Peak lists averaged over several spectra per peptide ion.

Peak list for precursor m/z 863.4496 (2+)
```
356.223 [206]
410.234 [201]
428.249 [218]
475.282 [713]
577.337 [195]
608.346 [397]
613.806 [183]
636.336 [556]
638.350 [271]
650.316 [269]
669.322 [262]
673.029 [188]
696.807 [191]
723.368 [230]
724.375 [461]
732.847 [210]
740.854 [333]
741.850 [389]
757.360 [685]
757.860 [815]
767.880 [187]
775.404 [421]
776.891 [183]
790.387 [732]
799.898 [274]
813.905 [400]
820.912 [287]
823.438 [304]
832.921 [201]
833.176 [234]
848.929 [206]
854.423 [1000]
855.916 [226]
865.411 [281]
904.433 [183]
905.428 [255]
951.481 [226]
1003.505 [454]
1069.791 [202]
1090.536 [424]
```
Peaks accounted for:
y_3-18: 356.223
b_4-18: 410.234
b_4: 428.249
y_4: 475.282
a_6: 608.346
b_6: 636.336
y_5: 638.350
b_7: 723.368
b_13^2: 740.854
y_13^2: 757.360
y_13^2 13C: 757.860
y_6: 775.404
b_14^2: 790.387
y_14^2: 813.905
p-18^2: 854.423
y_7: 904.433
b_9: 951.481
y_8: 1003.505
y_9: 1090.536
Candidate peptides:
  VLTNAHSVEHYTQVK (confidence 0.99)
Modified residues: none
Elemental formula: C76H120N22O24
Calculated monoisotopic mass: 1724.8846 Da

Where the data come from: The sample was obtained from Zea mays. Ions fragmented via CID.